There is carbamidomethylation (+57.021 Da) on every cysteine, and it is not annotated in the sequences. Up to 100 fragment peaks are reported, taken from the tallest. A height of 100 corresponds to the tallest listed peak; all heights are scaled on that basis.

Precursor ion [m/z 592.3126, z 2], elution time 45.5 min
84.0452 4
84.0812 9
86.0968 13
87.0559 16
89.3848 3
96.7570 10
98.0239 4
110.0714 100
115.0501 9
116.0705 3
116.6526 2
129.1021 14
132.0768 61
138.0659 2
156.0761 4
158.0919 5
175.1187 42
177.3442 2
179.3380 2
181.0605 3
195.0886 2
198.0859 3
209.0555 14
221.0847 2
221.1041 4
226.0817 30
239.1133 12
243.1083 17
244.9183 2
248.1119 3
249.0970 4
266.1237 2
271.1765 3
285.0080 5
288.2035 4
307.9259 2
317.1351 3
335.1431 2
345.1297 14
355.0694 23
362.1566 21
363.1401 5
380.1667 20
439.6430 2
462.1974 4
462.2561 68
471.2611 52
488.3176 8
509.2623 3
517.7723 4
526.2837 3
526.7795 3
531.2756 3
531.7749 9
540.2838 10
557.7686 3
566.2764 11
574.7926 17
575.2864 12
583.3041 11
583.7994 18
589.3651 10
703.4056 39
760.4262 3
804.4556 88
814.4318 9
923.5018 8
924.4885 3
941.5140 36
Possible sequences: {"NQHTNTSLIR": 0.99}
Molecular formula: C48H82N18O17 | Calculated monoisotopic mass: 1182.6105 Da | Intensity explained: 68% | Measured neutral mass: 1182.611 Da
Assigned peaks: 84.05 is imm Q-NH3 | 86.10 is imm L/I | 87.06 is a1+ | 110.07 is imm H | 158.09 is y1-NH3+ | 175.12 is y1+ | 221.10 is int. HT-H2O | 226.08 is b2-NH3+ | 239.11 is int. HT | 243.11 is b2+ | 266.12 is int. QH | 271.18 is y2-NH3+ | 288.20 is y2+ | 362.16 is b3-H2O+ | 363.14 is b3-NH3+ | 380.17 is b3+ | 462.26 is y8-H2O++ | 471.26 is y8++ | 488.32 is y4+ | 526.28 is y9-H2O++ | 526.78 is y9-NH3++ | 583.30 is precursor-H2O++ | 583.80 is precursor-NH3++ | 589.37 is y5+ | 703.41 is y6+ | 804.46 is y7+ | 923.50 is y8-H2O+ | 924.49 is y8-NH3+ | 941.51 is y8+

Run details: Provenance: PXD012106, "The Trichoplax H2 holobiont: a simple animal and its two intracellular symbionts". Source species: Trichoplax sp. H2. Recorded for this sample: material: whole animals. For digestion, trypsin was used. For these measurements the instrument was Q Exactive and fragmentation was done by HCD.